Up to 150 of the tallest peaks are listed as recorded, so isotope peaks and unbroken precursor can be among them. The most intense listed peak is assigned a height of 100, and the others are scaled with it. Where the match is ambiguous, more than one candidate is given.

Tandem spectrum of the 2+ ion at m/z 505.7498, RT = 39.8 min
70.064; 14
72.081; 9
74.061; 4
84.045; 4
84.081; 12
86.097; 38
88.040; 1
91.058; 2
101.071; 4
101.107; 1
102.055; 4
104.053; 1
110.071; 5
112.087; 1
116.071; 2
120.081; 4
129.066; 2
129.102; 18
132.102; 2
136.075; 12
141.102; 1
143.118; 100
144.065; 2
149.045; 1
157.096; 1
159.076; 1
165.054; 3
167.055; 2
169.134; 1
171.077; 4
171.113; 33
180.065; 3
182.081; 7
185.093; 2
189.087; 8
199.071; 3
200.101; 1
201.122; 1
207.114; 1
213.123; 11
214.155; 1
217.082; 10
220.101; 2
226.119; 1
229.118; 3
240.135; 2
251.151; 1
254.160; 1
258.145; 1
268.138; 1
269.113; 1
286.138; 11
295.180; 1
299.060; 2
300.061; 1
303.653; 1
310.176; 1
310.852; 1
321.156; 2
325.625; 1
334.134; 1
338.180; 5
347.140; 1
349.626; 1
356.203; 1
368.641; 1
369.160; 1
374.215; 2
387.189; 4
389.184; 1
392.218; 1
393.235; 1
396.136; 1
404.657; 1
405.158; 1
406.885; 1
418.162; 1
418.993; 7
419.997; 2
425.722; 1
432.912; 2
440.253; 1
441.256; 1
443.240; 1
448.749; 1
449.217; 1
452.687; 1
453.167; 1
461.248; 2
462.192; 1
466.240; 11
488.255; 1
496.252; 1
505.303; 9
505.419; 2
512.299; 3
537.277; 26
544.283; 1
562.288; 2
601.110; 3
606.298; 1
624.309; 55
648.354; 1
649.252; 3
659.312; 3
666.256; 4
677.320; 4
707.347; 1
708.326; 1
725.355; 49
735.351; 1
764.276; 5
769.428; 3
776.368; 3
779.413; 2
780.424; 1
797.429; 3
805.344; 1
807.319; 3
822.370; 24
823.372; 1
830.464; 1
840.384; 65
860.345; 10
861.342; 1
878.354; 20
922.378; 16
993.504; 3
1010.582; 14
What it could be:
- GLDTSAQRY, 99%
Molecular formula: C42H67N13O16
Precursor error: +2.1 ppm
Bond coverage: 7 of 8
Protein: Protein FAM222B (FAM222B, Q8WU58)
Species: Homo sapiens
Stretches of unproven order: G1-L2
Assigned peaks:
y1 182.081
y2 338.180
y3 466.240
y4 537.277
y5 624.309
y6 725.355
y7 840.384
b2 171.113
b3 286.138
b4 387.189
y2-NH3 321.156
y3-NH3 449.217
y5-H2O 606.298
y5-H2O²⁺ 303.653
y6-H2O 707.347
y6-NH3 708.326
y7-H2O 822.370
a2 143.118
a3 258.145
int SA 159.076
int TS-H2O 171.077
int TS 189.087
int DT-H2O 199.071
int AQ 200.101
int LD-CO 201.122
int DT 217.082
int LD 229.118
int AQR 356.203
imm T 74.061
imm Q-NH3 84.045
imm L/I 86.097
imm D 88.040
imm Q 101.071
imm R-NH3 112.087
imm Y 136.075
y7-H2O+i 823.372

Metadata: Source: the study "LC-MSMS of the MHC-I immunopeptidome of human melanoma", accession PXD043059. Organism(s): Homo sapiens. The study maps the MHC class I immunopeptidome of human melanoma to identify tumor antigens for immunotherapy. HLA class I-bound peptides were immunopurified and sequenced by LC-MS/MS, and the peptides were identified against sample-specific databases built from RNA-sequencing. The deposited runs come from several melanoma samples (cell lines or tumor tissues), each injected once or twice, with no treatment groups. Experimental condition: extract: MHC class I immunoprecipitated peptides. The spectra come from peptides that were not subjected to protease digestion. MS used: orbitrap.